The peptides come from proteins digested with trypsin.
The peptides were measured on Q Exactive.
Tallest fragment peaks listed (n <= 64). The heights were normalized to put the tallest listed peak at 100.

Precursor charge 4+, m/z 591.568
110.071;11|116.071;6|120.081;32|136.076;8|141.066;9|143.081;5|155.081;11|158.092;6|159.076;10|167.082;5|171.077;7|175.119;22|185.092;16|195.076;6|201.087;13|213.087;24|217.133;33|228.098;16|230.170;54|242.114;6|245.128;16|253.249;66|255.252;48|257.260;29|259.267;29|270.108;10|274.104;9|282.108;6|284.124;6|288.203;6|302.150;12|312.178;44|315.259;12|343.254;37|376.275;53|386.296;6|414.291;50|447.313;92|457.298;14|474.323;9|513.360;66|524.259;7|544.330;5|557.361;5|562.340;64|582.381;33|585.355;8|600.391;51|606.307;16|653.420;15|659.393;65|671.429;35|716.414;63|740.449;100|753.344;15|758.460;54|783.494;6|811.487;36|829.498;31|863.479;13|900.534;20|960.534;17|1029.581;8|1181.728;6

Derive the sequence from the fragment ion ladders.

Precursor m/z = 591.568, charge = 4+, neutral mass = 2362.243 Da.

Take water plus a proton (19.018) as the start and read the y series from the C-terminus:
y1 376.275: +357.257 = K(+229.16)
y2 447.313: +71.038 = A
y3 562.340: +115.027 = D
y4 659.393: +97.053 = P
y5 716.414: +57.021 = G
y6 863.479: +147.065 = F
y7 960.534: +97.055 = P
Mass difference, last y ion to MH+: 1402.72 = residues not identified by this step

For the b series, read from the N-terminus and start from a proton (1.007):
b1 343.254: +342.247 = L/I with the terminal +229.16
b2 414.291: +71.037 = A
b3 513.360: +99.069 = V
b4 600.391: +87.031 = S
b5 671.429: +71.038 = A
b6 758.460: +87.031 = S
b7 829.498: +71.038 = A
b8 900.534: +71.036 = A
b9 1029.581: +129.047 = E

Across the two ladders, b 1029.581 to the complement of y 960.534: 374.14 = residues not identified by this step

The steps fix (tmt)-LAVSASAAE(374.14 Da)PFGPDAK(tmt), where a mass stands for residues that they leave open. Read L as L or I.

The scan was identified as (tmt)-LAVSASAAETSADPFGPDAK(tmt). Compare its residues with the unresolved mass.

Gap 374.14 -> TSAD (374.144)
Total: 2362.242 Da calculated, 2362.243 Da from the precursor.

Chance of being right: 0.99
Explained peaks: {"120.08": "imm. F", "141.07": "int SA-H2O", "143.08": "int AA", "155.08": "int GP", "159.08": "int SA", "185.09": "int DP-CO", "201.09": "int AE", "213.09": "int DP", "217.13": "int PF-CO", "230.17": "tag ion", "245.13": "int PF", "270.11": "int GPD", "274.10": "int SAD", "284.12": "int ADP", "302.15": "int PFG", "315.26": "a_1", "343.25": "b_1", "376.28": "y_1", "386.30": "a_2", "414.29": "b_2", "447.31": "y_2", "513.36": "b_3", "544.33": "y_3-H2O", "562.34": "y_3", "582.38": "b_4-H2O", "600.39": "b_4", "653.42": "b_5-H2O", "659.39": "y_4", "671.43": "b_5", "716.41": "y_5", "740.45": "b_6-H2O", "758.46": "b_6", "811.49": "b_7-H2O", "829.50": "b_7", "863.48": "y_6", "900.53": "b_8", "960.53": "y_7", "1029.58": "b_9"}